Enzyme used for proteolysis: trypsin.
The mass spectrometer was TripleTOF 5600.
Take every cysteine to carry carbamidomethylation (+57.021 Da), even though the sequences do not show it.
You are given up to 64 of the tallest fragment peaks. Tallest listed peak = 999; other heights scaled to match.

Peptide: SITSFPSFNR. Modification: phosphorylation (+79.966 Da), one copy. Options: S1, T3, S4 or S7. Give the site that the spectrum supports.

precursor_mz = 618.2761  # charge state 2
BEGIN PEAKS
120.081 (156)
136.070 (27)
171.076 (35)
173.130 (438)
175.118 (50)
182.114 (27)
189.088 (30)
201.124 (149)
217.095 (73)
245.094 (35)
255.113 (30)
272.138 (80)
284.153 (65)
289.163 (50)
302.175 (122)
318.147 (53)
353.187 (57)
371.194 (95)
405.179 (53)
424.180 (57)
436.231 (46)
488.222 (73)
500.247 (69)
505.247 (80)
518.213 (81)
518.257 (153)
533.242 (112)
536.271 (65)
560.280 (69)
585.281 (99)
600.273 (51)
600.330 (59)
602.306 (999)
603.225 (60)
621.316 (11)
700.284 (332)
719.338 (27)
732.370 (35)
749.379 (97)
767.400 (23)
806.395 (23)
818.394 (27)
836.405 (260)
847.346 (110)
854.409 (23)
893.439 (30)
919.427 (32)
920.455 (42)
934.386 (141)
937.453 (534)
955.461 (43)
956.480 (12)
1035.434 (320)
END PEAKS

b5 at 536.271, y5 at 700.284 and y6 at 847.346 can be explained by S7 but not by S4. Checked against b3 at 302.175, y5 at 700.284 and y7 at 934.386: S7 fits, no fit for T3. What is seen for b2 at 201.124, y5 at 700.284 and y8 at 1035.434 fits S7 and does not fit S1. Assigned site S7: SITSFPS[+79.9663]FNR.

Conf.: 0.99
Peak annotations:
- 120.081: imm F
- 171.076: int. TS-H2O
- 173.130: a2
- 175.118: y1
- 189.088: int. TS
- 201.124: b2
- 272.138: y2-NH3
- 289.163: y2
- 302.175: b3
- 371.194: b4-H2O
- 424.180: y6++
- 436.231: y3
- 505.247: y4-H3PO4
- 518.213: y8++
- 518.257: b5-H2O
- 536.271: b5
- 602.306: y5-H3PO4
- 603.225: y4
- 700.284: y5
- 749.379: y6-H3PO4
- 836.405: y7-H3PO4
- 847.346: y6
- 934.386: y7
- 937.453: y8-H3PO4
- 1035.434: y8